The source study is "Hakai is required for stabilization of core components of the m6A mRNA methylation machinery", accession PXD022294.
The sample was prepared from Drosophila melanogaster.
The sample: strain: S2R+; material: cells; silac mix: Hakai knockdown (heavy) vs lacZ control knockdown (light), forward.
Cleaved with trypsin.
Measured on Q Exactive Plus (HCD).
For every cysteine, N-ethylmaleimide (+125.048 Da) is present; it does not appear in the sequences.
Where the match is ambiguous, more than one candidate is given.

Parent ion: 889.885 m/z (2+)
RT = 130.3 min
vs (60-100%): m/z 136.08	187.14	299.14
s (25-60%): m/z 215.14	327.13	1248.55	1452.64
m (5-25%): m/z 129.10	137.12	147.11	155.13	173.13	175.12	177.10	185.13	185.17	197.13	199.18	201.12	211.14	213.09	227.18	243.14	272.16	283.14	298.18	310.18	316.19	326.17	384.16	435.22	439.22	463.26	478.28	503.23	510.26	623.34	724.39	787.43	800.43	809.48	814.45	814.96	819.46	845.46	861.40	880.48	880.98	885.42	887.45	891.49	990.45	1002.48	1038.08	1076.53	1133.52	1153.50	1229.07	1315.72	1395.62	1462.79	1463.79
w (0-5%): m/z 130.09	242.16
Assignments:
* 299.14 = a2
* 136.08 = Y immonium
* 187.14 = internal TL-CO
* 1452.64 = y12
* 215.14 = internal TL
* 327.13 = b2
* 1248.55 = y10
* 384.16 = b3
* 1002.48 = y8
* 129.10 = y1-H2O
* 1133.52 = y9
* 887.45 = y7
* 510.26 = y4
* 310.18 = y2
* 724.39 = y6
* 147.11 = y1
* 1395.62 = y11
* 623.34 = y5
* 185.13 = internal LA
* 439.22 = y3
* 197.13 = internal TL-H2O
* 435.22 = y7-H2O²⁺
* 130.09 = y1-NH3
Peptide call: YYGFDMDYTLAEYK
Est. probability: 99%
Other contenders: -
Theoretical neutral mass: 1777.7545 Da; Intensity explained: 64%; Cleavages seen: 12 of 13; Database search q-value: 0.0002; Measured neutral mass: 1777.755 Da